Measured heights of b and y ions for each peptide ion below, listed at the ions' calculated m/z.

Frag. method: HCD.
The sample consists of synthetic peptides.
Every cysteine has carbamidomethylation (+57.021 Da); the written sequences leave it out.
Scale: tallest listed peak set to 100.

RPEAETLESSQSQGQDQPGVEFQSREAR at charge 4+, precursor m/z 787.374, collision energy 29
175.12 4 y1
188.10 1 y3++
246.16 8 y2
254.16 4 b2
342.67 3 b6++
375.20 1 y3
383.20 2 b3
399.21 4 b7++
425.89 2 y11+++
447.23 1 y7++
454.24 2 b4
463.73 17 b8++
507.25 11 b9++
511.75 3 y8++
550.76 3 b10++
583.28 9 b5
589.80 4 y10++
611.29 1 y16+++
614.79 3 b11++
638.33 44 y11++
640.30 6 y17+++
658.31 10 b12++
682.99 1 y18+++
684.33 23 b6
702.35 48 y12++
712.00 1 y19+++
722.34 1 b13++
750.85 5 b14++
759.87 31 y13++
797.42 31 b7
814.88 2 b15++
823.90 15 y14++
852.41 100 y15++
916.44 28 y16++
926.46 38 b8
959.95 60 y17++
1013.49 15 b9
1023.98 11 y18++
1067.50 6 y19++
1100.52 10 b10
1111.02 7 y20++
1175.54 2 y21++
1228.58 9 b11
1315.61 3 b12

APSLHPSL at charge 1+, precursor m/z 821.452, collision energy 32
169.10 4 b2
256.13 5 b3
316.19 19 y3
369.21 12 b4
453.25 15 y4
506.27 100 b5
603.32 4 b6
653.36 4 y6
690.36 3 b7
750.41 5 y7

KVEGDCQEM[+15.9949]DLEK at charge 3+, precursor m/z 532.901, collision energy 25
147.11 42 y1
228.17 18 b2
252.64 1 y4++
265.13 3 b5++
276.16 29 y2
326.15 9 y5++
345.15 22 b6++
357.21 49 b3
389.24 13 y3
390.68 9 y6++
409.18 11 b7++
414.23 7 b4
454.71 12 y7++
473.70 16 b8++
504.27 41 y4
529.26 99 b5
534.72 23 y8++
547.22 6 b9++
592.23 1 y9++
604.73 17 b10++
620.74 7 y10++
651.30 94 y5
661.27 6 b11++
685.27 6 y11++
689.29 42 b6
725.79 4 b12++
734.80 2 y12++
780.34 100 y6
817.35 24 b7
908.40 19 y7
946.39 7 b8
1068.43 1 y8
1093.43 1 b9
1208.46 5 b10
1240.48 1 y10
1321.54 1 b11

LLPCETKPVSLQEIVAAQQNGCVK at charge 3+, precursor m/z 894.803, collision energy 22
147.11 23 y1
227.18 24 b2
246.18 12 y2
406.21 8 y3
417.20 5 y7++
452.72 5 y8++
463.23 16 y4
488.24 8 y9++
537.77 14 y10++
577.28 29 y5
594.31 7 y11++
613.30 3 b5
683.87 10 b12++
705.33 37 y6
714.35 8 b6
722.86 4 y13++
748.39 71 b13++
804.94 64 b14++
833.39 54 y7
842.44 9 b7
854.47 42 b15++
889.99 35 b16++
904.43 89 y8
920.98 5 y17++
925.51 17 b17++
975.47 100 y9
989.54 7 b18++
1038.57 5 b9
1053.57 7 b19++
1074.54 56 y10
1110.59 6 b20++
1187.62 9 y11
1219.11 3 b22++
1228.62 31 y22++
1238.68 5 b11
1268.65 5 b23++
1316.66 9 y12
1366.74 4 b12
1495.78 5 b13
1608.87 5 b14